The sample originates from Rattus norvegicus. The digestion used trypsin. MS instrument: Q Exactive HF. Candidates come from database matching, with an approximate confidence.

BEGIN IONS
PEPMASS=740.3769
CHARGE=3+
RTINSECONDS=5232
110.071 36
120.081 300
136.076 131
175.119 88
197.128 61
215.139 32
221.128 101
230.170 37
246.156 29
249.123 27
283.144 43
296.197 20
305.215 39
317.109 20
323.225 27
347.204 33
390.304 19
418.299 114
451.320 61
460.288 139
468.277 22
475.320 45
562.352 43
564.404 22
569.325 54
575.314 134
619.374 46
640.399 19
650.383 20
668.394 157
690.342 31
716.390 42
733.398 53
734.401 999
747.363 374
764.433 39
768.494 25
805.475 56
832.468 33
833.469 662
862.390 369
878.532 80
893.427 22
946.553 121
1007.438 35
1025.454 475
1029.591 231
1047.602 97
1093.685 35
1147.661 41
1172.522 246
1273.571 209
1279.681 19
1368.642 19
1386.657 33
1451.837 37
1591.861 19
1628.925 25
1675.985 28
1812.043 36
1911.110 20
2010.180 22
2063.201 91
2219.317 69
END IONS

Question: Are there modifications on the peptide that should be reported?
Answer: Yes. Modification(s): a TMTpro tag on the N-terminus.

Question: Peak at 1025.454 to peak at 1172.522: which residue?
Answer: For a gap of 147.068, the match is phenylalanine (F), with residue mass 147.068.

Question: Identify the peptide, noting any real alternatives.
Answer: (+304.21)-IGSGDVLTFYDGDDLTAR (confidence 0.99)

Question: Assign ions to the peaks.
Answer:
175.12: y1
246.16: y2
347.20: y3
460.29: y4
575.31: y5
690.34: y6
747.36: y7
862.39: y8
1025.45: y9
1172.52: y10
1273.57: y11
1386.66: y12
418.30: b1
475.32: b2
562.35: b3
619.37: b4
734.40: b5
833.47: b6
946.55: b7
1047.60: b8
1007.44: y9-H2O
1368.64: y12-H2O
716.39: b5-H2O
1029.59: b8-H2O
390.30: a1
805.48: a6
197.13: int LT-H2O
215.14: int LT
221.13: int TF-CO
249.12: int TF
317.11: int GSGD
120.08: immonium F
136.08: immonium Y
305.22: cleaved tag

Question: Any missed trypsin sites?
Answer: The peptide contains none.

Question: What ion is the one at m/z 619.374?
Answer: m/z 619.374 corresponds to b4, i.e. the first 4 residues (IGSG), charge 1+.

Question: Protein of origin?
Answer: Seizure related 6 homolog (Sez6, F1MA42), residues 638 to 655.